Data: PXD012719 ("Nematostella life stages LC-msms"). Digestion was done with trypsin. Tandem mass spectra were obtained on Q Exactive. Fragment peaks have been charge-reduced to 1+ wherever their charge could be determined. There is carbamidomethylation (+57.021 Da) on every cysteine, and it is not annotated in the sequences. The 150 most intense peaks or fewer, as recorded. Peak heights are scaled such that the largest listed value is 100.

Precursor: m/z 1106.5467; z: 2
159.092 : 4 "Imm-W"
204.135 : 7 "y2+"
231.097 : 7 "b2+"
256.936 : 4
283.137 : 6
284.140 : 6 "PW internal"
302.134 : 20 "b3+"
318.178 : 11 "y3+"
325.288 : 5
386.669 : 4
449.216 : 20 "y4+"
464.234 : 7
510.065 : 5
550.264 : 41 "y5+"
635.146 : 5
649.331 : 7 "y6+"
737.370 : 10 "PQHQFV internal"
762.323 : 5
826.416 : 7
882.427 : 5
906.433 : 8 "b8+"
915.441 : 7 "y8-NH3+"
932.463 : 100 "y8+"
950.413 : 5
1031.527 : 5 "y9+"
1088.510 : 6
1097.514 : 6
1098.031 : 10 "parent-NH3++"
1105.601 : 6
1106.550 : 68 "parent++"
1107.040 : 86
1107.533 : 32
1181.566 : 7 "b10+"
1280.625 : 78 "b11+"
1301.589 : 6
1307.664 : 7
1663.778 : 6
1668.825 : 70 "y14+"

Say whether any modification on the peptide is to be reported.
No, none to report.

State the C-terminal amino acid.
Lysine (K).

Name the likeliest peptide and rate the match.
TEALEPQHQFVPWVTMNGK (99%)

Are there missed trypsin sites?
None.

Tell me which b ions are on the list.
b2, b3, b8, b10 and b11.